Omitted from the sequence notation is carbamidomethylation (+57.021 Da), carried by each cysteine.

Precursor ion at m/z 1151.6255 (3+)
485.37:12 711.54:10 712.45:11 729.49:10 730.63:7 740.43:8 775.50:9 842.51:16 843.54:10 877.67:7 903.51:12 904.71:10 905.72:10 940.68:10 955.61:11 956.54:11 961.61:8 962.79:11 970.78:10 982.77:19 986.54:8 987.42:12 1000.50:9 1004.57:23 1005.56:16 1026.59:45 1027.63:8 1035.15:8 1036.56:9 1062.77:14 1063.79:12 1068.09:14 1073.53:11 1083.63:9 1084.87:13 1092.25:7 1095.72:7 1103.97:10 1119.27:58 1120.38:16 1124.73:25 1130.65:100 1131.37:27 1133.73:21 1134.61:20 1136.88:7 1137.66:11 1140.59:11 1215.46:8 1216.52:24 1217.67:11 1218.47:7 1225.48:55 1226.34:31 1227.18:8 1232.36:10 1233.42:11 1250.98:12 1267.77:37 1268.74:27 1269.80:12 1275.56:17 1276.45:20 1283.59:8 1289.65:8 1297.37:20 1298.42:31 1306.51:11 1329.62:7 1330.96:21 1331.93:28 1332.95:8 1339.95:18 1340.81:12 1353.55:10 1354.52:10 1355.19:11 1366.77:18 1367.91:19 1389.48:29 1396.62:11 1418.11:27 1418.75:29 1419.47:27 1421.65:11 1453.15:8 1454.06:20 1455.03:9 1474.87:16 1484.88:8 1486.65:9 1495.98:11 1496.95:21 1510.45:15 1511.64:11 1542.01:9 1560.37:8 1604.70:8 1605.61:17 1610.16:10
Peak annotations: {"485.37": "y4+", "729.49": "y6+", "775.50": "b7+", "842.51": "y7+", "843.54": "y7+ isotope", "903.51": "b8+", "955.61": "y8+", "986.54": "b9-H2O+", "1004.57": "b9+", "1026.59": "y9+", "1027.63": "y9+ isotope", "1062.77": "y20++", "1083.63": "b10-H2O+", "1119.27": "y21++", "1137.66": "y10-NH3+", "1216.52": "b11+", "1217.67": "b11+ isotope", "1225.48": "y23++", "1267.77": "y11+", "1268.74": "y11+ isotope", "1306.51": "b25++", "1329.62": "b12+", "1339.95": "y25++", "1366.77": "y12+", "1389.48": "y26++", "1453.15": "y27++", "1484.88": "b28++", "1495.98": "y13+", "1560.37": "y29++", "1605.61": "b30++"}
Sequence: VM[+15.9949]SVDKVQTPDLGGQATTLEVIQAIIEDIKPK
Probability correct: 0.99
Alternative assignments: nothing close
Chemical formula: C151H258N38O51S; Theoretical neutral mass: 3451.8484 Da; Mass error: +1.8 ppm; Intensity explained: 34%; Measured neutral mass: 3451.855 Da; Order taken from the database: V1-S3, V4-D5, P10-D11, G13-L19, I22-Q23, E27-D28, I29-K30, P31-K32

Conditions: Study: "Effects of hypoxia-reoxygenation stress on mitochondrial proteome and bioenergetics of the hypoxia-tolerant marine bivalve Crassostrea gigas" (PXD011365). The sample originates from Magallana gigas. Experimental condition: material: gill mitochondria; extract: phosphoprotein-enriched mitochondrial proteins. The proteins had been digested by trypsin. Expect fragment mass errors of up to 0.5 m/z.